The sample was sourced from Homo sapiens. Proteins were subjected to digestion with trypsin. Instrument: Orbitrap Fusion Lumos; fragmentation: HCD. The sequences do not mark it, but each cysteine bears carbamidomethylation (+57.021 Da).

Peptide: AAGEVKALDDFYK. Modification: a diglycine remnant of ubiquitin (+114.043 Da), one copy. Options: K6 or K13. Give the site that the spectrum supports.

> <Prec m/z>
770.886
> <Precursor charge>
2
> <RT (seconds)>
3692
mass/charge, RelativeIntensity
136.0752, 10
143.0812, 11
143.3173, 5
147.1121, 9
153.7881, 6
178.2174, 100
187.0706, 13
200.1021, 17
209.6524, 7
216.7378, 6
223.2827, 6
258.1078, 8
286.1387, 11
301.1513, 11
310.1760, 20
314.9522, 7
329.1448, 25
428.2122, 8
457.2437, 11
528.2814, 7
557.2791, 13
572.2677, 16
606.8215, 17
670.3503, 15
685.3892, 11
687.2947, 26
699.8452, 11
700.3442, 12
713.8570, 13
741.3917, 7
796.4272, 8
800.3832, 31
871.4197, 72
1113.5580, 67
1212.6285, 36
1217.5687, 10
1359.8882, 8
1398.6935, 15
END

The observation of y5 at 687.2947, y6 at 800.3832 and y7 at 871.4197 is consistent with K6 and inconsistent with K13. So it is K6: AAGEVK(gg)ALDDFYK.

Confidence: 99%
Peaks accounted for: {"871.4197": "y7", "1113.5580": "y8", "1212.6285": "y9", "800.3832": "y6", "687.2947": "y5", "329.1448": "b4", "310.1760": "y2", "200.1021": "b3", "606.8215": "y9++", "572.2677": "y4", "670.3503": "b6", "1398.6935": "y11", "187.0706": "internal GE", "557.2791": "y8++", "700.3442": "y11++ isotope", "301.1513": "a4", "286.1387": "internal GEV", "143.0812": "b2", "457.2437": "y3", "699.8452": "y11++", "136.0752": "Y immonium", "147.1121": "y1", "258.1078": "internal AGE", "428.2122": "b5", "741.3917": "b7"}